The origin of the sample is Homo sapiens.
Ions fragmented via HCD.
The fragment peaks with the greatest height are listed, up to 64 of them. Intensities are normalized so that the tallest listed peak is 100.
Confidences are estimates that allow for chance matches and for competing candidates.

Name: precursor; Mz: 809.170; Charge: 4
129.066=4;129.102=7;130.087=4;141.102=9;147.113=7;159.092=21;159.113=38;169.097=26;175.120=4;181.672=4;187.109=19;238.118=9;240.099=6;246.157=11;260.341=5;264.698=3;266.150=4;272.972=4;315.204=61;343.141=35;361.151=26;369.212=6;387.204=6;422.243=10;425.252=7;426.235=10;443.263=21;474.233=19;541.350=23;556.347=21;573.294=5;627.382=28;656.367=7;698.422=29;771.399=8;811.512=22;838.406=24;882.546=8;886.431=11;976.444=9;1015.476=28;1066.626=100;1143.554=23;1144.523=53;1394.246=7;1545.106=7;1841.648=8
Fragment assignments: [(1066.626, "y11"), (315.204, "y3"), (159.113, "a2"), (698.422, "y7"), (627.382, "y6"), (169.097, "b2-H2O"), (811.512, "y8"), (556.347, "y5"), (443.263, "y4"), (187.109, "b2"), (422.243, "internal-PAPGV"), (426.235, "y4-NH3"), (882.546, "y9"), (147.113, "y1"), (425.252, "y4-H2O"), (129.102, "y1-H2O"), (369.212, "internal-PSAL"), (130.087, "y1-NH3"), (266.150, "b3-H2O"), (129.066, "internal-GA")]
Interpretation: SVPAPGVPHSDVGEPPASTGAQQPSALAALQPAK isolated at M+1 (low) or SVPAPGVPHSDVGEPPASTGAQ[Deamidated]QPSALAALQPAK (very low) or SVPAPGVPHSDVGEPPASTGAQQ[Deamidated]PSALAALQPAK (very low)
Protein match: Serine/arginine repetitive matrix protein 2 (SRRM2, Q9UQ35); Neutral mass: 3232.651 Da (M+1 peak)